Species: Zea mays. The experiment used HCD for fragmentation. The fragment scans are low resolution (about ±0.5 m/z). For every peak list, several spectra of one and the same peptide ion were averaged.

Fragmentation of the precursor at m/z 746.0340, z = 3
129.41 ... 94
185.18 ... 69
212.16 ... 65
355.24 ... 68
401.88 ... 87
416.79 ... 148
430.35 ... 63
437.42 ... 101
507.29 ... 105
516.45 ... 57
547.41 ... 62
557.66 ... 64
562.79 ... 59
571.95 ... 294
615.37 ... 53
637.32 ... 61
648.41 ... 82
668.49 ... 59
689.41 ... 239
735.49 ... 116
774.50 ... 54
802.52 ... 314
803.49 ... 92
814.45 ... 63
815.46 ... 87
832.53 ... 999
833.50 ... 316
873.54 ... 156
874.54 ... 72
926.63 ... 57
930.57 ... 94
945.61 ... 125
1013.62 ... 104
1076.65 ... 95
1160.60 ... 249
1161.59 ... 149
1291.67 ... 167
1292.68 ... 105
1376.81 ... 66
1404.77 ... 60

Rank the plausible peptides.
- RTGDTSAIAGTEMLPSTSNQAK, 99%

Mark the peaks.
m/z 547.41: y5
m/z 648.41: y6
m/z 735.49: y7
m/z 832.53: y8
m/z 416.79: y8++
m/z 945.61: y9
m/z 1076.65: y10
m/z 430.35: b4
m/z 689.41: b7
m/z 802.52: b8
m/z 401.88: b8++
m/z 873.54: b9
m/z 437.42: b9++
m/z 930.57: b10
m/z 516.45: b11++
m/z 1160.60: b12
m/z 1291.67: b13
m/z 1404.77: b14
m/z 814.45: y8-H2O
m/z 815.46: y8-NH3
m/z 1013.62: b11-H2O
m/z 507.29: b11-H2O++
m/z 571.95: b12-H2O++
m/z 637.32: b13-H2O++
m/z 1376.81: a14
m/z 803.49: b8 13C
m/z 833.50: y8 13C
m/z 874.54: b9 13C
m/z 1161.59: b12 13C
m/z 1292.68: b13 13C

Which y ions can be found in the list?
y5, y6, y7, y8, y9 and y10.

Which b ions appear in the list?
b4, b7, b8, b9, b10, b11, b12, b13 and b14.